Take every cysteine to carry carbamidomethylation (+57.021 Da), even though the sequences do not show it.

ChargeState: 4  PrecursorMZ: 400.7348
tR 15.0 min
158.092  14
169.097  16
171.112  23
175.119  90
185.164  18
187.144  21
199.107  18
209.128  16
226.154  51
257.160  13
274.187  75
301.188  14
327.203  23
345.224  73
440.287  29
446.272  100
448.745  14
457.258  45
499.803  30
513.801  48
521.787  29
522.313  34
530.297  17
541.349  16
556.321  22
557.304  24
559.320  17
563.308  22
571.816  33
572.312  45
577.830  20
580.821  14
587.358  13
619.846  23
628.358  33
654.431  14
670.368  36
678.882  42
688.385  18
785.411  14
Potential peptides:
  KPTITSREIQTAVR, probability 0.99
Chemical formula: C68H122N22O22; Matched intensity: 77%; Backbone bonds with an ion: 11 of 13; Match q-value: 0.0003; Residues the ladder does not order: K1-P2, R7-E8
Fragment assignments:
- 158.092: y1-NH3
- 171.112: internal-AV
- 175.119: y1
- 199.107: internal-PT
- 209.128: b2-NH3
- 226.154: b2
- 257.160: y2-NH3
- 274.187: y2
- 327.203: b3
- 345.224: y3
- 440.287: b4
- 446.272: y4
- 448.745: b8-NH3²⁺
- 457.258: b8²⁺
- 513.801: b9²⁺
- 521.787: y9-NH3²⁺
- 530.297: y9²⁺
- 556.321: y5-H2O
- 557.304: y5-NH3
- 571.816: y10-H2O²⁺
- 572.312: y10-NH3²⁺
- 577.830: b10²⁺
- 580.821: y10²⁺
- 619.846: b11-NH3²⁺
- 628.358: b6
- 678.882: y12-H2O²⁺

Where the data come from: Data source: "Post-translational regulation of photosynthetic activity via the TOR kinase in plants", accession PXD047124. The sample is from Nicotiana benthamiana. Sample details: material: leaf; treatment: vehicle (DMSO). The protease used was trypsin. The instrument was Q Exactive, and the fragmentation method was HCD.